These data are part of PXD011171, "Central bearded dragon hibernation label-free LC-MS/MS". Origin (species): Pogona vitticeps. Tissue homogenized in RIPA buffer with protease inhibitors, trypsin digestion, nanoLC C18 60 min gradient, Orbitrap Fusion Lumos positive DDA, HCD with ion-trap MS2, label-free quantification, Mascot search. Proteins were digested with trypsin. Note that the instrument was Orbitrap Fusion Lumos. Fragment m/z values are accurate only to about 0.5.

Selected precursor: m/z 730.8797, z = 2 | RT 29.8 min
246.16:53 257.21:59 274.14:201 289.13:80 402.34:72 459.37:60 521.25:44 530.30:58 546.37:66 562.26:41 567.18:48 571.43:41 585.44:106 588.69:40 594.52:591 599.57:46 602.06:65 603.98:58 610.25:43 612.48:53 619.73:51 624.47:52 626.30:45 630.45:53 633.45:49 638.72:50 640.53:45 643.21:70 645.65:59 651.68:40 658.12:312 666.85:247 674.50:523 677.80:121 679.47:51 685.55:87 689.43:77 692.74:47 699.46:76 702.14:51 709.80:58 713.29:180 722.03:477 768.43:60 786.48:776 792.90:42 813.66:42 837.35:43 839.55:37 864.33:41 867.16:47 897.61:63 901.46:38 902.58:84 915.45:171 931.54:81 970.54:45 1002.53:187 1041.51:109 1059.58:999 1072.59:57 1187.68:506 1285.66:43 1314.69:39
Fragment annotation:
1059.58 y10
786.48 y7
594.52 y11++
674.50 y12++
1187.68 y11
722.03 precursor-H2O++
658.12 b12++
274.14 b2
1002.53 y9
915.45 y8
1041.51 y10-H2O
585.44 y11-H2O++
689.43 y6
402.34 b3
546.37 b5
768.43 y7-H2O
459.37 b4
530.30 y10++
1072.59 b10
246.16 a2
1314.69 b12
Sequence: LC[+57.0215]KGSEPGSRIEK
Probability: 0.99
Mods: carbamidomethylation on C2; Molecular formula: C60H105N19O21S; Theoretical neutral mass: 1459.7453 Da; Precursor error: -0.3 ppm; Matched intensity: 67%; Bonds covered: 9 of 12; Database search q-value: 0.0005; Measured neutral mass: 1459.745 Da; Residues whose order the peaks leave open: G8-R10, I11-E12